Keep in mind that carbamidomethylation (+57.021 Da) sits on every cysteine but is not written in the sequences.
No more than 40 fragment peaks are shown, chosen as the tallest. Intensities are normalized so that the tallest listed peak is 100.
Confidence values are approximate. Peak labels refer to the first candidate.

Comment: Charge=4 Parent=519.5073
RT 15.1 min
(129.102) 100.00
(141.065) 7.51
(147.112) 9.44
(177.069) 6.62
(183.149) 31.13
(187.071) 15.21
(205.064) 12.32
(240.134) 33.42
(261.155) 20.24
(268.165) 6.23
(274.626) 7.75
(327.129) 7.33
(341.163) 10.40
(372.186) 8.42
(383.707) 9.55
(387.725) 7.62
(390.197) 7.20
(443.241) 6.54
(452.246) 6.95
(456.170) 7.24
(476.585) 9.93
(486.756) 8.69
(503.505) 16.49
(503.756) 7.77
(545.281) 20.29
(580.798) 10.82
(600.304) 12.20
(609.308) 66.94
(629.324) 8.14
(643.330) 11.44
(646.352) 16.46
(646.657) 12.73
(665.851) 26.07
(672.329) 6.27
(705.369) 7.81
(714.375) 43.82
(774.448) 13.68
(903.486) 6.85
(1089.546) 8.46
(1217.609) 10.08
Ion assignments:
m/z 129.102: y1-H2O
m/z 141.065: b2-CH4SO
m/z 147.112: y1
m/z 177.069: a2
m/z 187.071: int. GE
m/z 205.064: b2
m/z 261.155: y3
m/z 268.165: int. PIG
m/z 327.129: b4-CH4SO
m/z 372.186: y4-H2O
m/z 387.725: y7^2
m/z 390.197: y4
m/z 443.241: y8-H2O^2
m/z 452.246: y8^2
m/z 456.170: b5-CH4SO
m/z 476.585: y14^3
m/z 503.505: p-CH4SO^4
m/z 503.756: p-CH4SO^4 M+1
m/z 545.281: y10^2
m/z 580.798: y11^2
m/z 600.304: y12-H2O^2
m/z 609.308: y12^2
m/z 629.324: y6-NH3
m/z 643.330: y19^3
m/z 646.352: y6
m/z 665.851: y13^2
m/z 705.369: y14-H2O^2
m/z 714.375: y14^2
m/z 774.448: y7
m/z 903.486: y8
m/z 1089.546: y10
m/z 1217.609: y12
Candidate peptides:
1) M(+15.99)GGEEKPIGAGEEKQKEGGK - 99%
Precursor error: +0.0 ppm; Matched intensity: 81%; Bond coverage: 13 of 19; Protein match: Threonine--tRNA ligase 1, cytoplasmic (TARS1, P26639); Location: 13-32; Protein's organism: Homo sapiens

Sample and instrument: Source species: Homo sapiens. Experimental condition: clinical group: histologically normal; time: adult; material: frontal cortex; extract: basic reversed-phase peptide fractionation; method: basic reversed-phase fractionation, LTQ Orbitrap Elite; fraction: 03. Protein cleavage by trypsin. Fragmentation type: HCD.